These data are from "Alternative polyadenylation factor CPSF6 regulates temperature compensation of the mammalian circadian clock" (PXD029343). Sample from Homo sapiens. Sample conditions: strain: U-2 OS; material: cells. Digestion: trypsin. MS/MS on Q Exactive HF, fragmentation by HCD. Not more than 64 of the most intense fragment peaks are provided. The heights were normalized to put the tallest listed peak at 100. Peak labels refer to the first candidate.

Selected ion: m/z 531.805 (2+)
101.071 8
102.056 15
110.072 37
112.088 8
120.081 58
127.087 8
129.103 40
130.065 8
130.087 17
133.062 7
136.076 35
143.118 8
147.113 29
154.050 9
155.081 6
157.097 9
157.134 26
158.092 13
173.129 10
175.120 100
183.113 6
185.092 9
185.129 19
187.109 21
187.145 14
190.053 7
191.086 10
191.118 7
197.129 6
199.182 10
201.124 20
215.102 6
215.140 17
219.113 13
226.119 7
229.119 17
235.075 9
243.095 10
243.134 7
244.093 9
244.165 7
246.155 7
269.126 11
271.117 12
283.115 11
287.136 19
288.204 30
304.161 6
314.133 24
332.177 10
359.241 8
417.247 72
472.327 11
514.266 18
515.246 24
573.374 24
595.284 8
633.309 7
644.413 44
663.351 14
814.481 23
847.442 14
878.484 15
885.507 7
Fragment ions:
175.120,y1
246.155,y2
359.241,y3
472.327,y4
573.374,y5
644.413,y6
878.484,y8
185.129,b2
158.092,y1-17
814.481,y8-64
157.134,a2
244.165,a3
112.088,immonium R-17
Possible identities:
- LASM[Oxidation]ATLLAR: 99%
Matched intensity: 28%
Observed mass: 1061.595 Da